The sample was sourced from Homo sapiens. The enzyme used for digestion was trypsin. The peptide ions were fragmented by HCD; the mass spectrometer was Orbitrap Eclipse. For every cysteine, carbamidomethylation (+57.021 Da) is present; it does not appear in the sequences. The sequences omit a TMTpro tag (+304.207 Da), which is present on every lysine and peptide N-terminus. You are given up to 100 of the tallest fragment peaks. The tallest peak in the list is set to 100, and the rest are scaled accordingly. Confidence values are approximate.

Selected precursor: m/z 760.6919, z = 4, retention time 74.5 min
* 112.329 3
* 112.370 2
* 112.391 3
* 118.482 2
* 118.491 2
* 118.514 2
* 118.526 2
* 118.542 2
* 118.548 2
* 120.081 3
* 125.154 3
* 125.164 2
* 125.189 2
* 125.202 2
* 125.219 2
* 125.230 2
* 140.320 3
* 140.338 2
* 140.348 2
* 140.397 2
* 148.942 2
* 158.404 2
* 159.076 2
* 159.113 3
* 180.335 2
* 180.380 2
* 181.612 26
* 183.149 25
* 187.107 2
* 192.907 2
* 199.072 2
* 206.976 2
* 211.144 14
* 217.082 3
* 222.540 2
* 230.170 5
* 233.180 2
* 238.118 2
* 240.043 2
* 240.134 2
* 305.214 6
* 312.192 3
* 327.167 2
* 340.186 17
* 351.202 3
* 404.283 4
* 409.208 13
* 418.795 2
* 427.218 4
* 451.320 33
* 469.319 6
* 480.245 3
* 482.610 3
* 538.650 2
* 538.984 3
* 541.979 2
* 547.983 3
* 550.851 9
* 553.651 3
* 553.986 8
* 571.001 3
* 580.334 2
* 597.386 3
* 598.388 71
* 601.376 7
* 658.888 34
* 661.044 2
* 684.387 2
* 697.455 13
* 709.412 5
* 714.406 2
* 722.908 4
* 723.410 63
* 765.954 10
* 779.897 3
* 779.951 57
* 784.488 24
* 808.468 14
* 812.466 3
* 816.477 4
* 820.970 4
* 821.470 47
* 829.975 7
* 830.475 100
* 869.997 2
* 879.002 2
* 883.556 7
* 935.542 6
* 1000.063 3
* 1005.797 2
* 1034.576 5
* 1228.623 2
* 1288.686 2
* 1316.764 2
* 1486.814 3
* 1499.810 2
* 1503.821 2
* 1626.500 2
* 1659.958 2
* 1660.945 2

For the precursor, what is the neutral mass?
3038.738 Da, which is the difference m/z − 1.00728 multiplied by 4.

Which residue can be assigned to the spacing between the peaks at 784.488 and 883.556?
Subtraction gives 99.068, which matches the residue mass of valine (V) (99.068).

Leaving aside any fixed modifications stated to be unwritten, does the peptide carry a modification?
No, nothing to report.

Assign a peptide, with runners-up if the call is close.
VKTYTDELTPIESAVSVFK (high)

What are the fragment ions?
y1 451.320, y2 598.388, y3 697.455, y4 784.488, y5 883.556, b1 404.283, b2++ 418.795, b3++ 469.319, b4++ 550.851, b5++ 601.376, b6 1316.764, b6++ 658.888, b7++ 723.410, b8++ 779.951, b9 1659.958, b9++ 830.475, b10++ 879.002, b11++ 935.542, b12++ 1000.063, b7-H2O++ 714.406, b9-H2O++ 821.470, b10-H2O++ 869.997, b13-H2O++ 1034.576, internal-SA 159.076, internal-VS-CO 159.113, internal-PI-CO 183.149, internal-VS 187.107, internal-TD-H2O 199.072, internal-PI 211.144, internal-TD 217.082, internal-LTP 312.192, internal-PIE 340.186, internal-PIES 427.218, Imm-F 120.081, cleaved tag 305.214